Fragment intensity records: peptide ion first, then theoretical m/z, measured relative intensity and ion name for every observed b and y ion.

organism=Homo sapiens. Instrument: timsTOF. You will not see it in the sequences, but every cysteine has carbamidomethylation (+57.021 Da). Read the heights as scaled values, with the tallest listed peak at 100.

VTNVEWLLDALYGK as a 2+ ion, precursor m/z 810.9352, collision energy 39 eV
201.123 <7> "b2", 204.134 <6> "y2", 315.166 <91> "b3", 367.198 <74> "y3", 414.235 <58> "b4",
480.282 <44> "y4", 543.277 <49> "b5", 551.319 <36> "y5", 666.346 <65> "y6", 729.357 <35> "b6",
779.430 <74> "y7", 842.441 <10> "b7", 892.514 <100> "y8", 955.525 <11> "b8", 1070.552 <14> "b9",
1078.593 <84> "y9", 1141.589 <12> "b10", 1207.636 <89> "y10", 1254.673 <5> "b11", 1306.704 <14> "y11",
1417.736 <4> "b12", 1420.747 <7> "y12", 1521.795 <6> "y13"

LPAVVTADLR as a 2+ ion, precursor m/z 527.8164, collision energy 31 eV
282.181 <54> "b3", 288.203 <37> "y2", 381.250 <25> "b4", 474.267 <17> "y4", 575.315 <35> "y5",
581.366 <17> "b6", 674.383 <100> "y6", 767.430 <18> "b8", 773.452 <39> "y7", 844.489 <54> "y8",
941.541 <15> "y9"

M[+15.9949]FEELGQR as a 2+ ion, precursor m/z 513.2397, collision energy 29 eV
295.111 <34> "b2", 303.178 <31> "y2", 360.199 <42> "y3", 424.154 <52> "b3", 473.283 <30> "y4",
553.196 <13> "b4", 602.326 <24> "y5", 666.280 <14> "b5", 723.302 <9> "b6", 731.368 <100> "y6",
878.437 <11> "y7"

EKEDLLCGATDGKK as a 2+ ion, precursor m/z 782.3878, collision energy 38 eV
332.229 <42> "y3", 387.187 <60> "b3", 447.256 <25> "y4", 502.214 <35> "b4", 548.304 <29> "y5",
615.298 <48> "b5", 619.341 <26> "y6", 676.362 <22> "y7", 728.383 <100> "b6", 836.393 <40> "y8",
888.413 <27> "b7", 949.477 <54> "y9", 1016.472 <20> "b9", 1062.561 <57> "y10", 1177.588 <16> "y11",
1232.546 <26> "b11", 1306.631 <26> "y12"

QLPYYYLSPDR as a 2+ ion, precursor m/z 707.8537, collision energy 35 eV
242.150 <44> "b2", 339.203 <27> "b3", 387.199 <38> "y3", 474.231 <64> "y4", 587.315 <47> "y5",
665.329 <10> "b5", 750.378 <43> "y6", 828.393 <19> "b6", 913.441 <69> "y7", 1076.505 <21> "y8",
1173.557 <100> "y9"

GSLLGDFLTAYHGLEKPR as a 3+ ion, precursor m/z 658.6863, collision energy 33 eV
258.145 <28> "b3", 371.229 <29> "b4", 400.267 <25> "y3", 418.741 <19> "y7 2+", 500.272 <42> "y8 2+",
529.309 <25> "y4", 586.315 <38> "y10 2+", 642.393 <23> "y5", 642.857 <18> "y11 2+", 690.346 <26> "b7",
699.415 <22> "y6", 716.391 <31> "y12 2+", 773.904 <100> "y13 2+", 802.415 <66> "y14 2+", 803.430 <48> "b8",
836.474 <18> "y7", 858.957 <29> "y15 2+", 900.470 <24> "b17 2+", 915.499 <26> "y16 2+", 999.537 <28> "y8",
1070.574 <21> "y9", 1171.622 <24> "y10", 1284.706 <15> "y11"

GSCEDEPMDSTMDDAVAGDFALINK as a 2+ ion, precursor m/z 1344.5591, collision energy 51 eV
261.156 <100> "y2", 487.324 <58> "y4", 678.204 <52> "b6", 705.429 <45> "y6", 775.256 <43> "b7",
877.478 <41> "y8", 948.515 <45> "y9", 1021.324 <35> "b9", 1118.620 <33> "y11", 1348.674 <43> "y13",
1570.498 <43> "b14"

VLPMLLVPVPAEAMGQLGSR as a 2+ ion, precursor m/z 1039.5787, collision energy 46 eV
213.160 <37> "b2", 310.213 <47> "b3", 432.257 <40> "y4", 441.253 <48> "b4", 554.337 <34> "b5",
667.421 <28> "b6", 766.490 <100> "b7", 819.414 <21> "y8", 863.542 <16> "b8", 962.611 <39> "b9",
1116.547 <25> "y11", 1312.668 <65> "y13", 1411.736 <32> "y14", 1524.820 <24> "y15"

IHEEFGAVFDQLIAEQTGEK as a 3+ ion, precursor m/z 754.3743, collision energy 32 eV
333.177 <18> "y3", 346.167 <30> "y6 2+", 392.685 <66> "b7 2+", 438.227 <99> "y8 2+", 442.219 <51> "b8 2+",
515.753 <61> "b9 2+", 558.798 <71> "y10 2+", 562.283 <46> "y5", 573.267 <44> "b10 2+", 637.296 <88> "b11 2+",
656.304 <52> "b5", 691.326 <27> "y6", 693.838 <100> "b12 2+", 713.325 <16> "b6", 739.380 <75> "y13 2+",
750.380 <34> "b13 2+", 762.363 <78> "y7", 784.362 <22> "b7", 850.420 <59> "b15 2+", 875.447 <39> "y8",
883.431 <38> "b8", 964.973 <91> "b17 2+", 988.531 <29> "y9", 1030.499 <43> "b9", 1116.589 <36> "y10",
1145.526 <29> "b10", 1273.585 <20> "b11"

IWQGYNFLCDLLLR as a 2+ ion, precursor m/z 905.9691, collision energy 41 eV
288.203 <45> "y2", 300.171 <100> "b2", 401.287 <40> "y3", 428.229 <35> "b3", 485.251 <65> "b4",
629.398 <37> "y5", 648.314 <24> "b5", 762.357 <16> "b6", 789.429 <43> "y6", 902.513 <55> "y7",
909.425 <41> "b7", 1022.509 <49> "b8", 1049.581 <28> "y8", 1163.624 <38> "y9", 1326.688 <18> "y10",
1383.709 <13> "y11", 1511.767 <32> "y12"

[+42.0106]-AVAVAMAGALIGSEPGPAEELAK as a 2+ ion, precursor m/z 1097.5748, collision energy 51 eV
213.123 <17> "b2", 284.160 <12> "b3", 331.234 <18> "y3", 383.229 <59> "b4", 454.266 <38> "b5",
460.277 <18> "y4", 585.307 <28> "b6", 589.319 <6> "y5", 656.344 <20> "b7", 713.365 <52> "b8",
757.409 <10> "y7", 784.402 <79> "b9", 814.430 <12> "y8", 897.486 <20> "b10", 911.483 <100> "y9",
1010.570 <33> "b11", 1040.526 <6> "y10", 1067.592 <13> "b12", 1127.558 <10> "y11", 1184.579 <6> "y12",
1297.663 <11> "y13", 1410.747 <12> "y14", 1538.806 <14> "y16"

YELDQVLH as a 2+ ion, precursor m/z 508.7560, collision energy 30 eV
269.161 <58> "y2", 293.113 <31> "b2", 368.229 <47> "y3", 496.288 <24> "y4", 611.315 <98> "y5",
649.283 <32> "b5", 724.399 <100> "y6", 748.351 <73> "b6", 853.441 <26> "y7"

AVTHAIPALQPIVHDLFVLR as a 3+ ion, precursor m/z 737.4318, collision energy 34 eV
381.219 <49> "b8 2+", 409.219 <37> "b4", 437.761 <60> "b9 2+", 450.259 <61> "y7 2+", 480.257 <41> "b5",
499.793 <49> "y8 2+", 501.790 <74> "b10 2+", 534.340 <27> "y4", 550.317 <27> "b11 2+", 593.341 <100> "b6",
604.861 <62> "y10 2+", 606.859 <51> "b12 2+", 656.393 <43> "b13 2+", 724.922 <47> "b14 2+", 725.432 <43> "y12 2+",
761.430 <62> "b8", 762.451 <41> "y6", 809.477 <65> "y14 2+", 866.019 <74> "y15 2+", 874.515 <56> "b9",
899.510 <60> "y7", 901.538 <83> "y16 2+", 970.067 <39> "y17 2+", 998.578 <28> "y8", 1002.573 <41> "b10",
1111.662 <26> "y9", 1208.715 <24> "y10", 1212.710 <38> "b12"

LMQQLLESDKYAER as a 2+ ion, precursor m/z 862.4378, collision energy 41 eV
375.199 <75> "y3", 501.249 <51> "b4", 614.333 <100> "b5", 666.357 <63> "y5", 727.417 <55> "b6",
781.384 <81> "y6", 856.460 <63> "b7", 868.416 <77> "y7", 997.458 <43> "y8", 1110.543 <45> "y9",
1223.627 <86> "y10", 1349.677 <40> "b11", 1351.685 <57> "y11"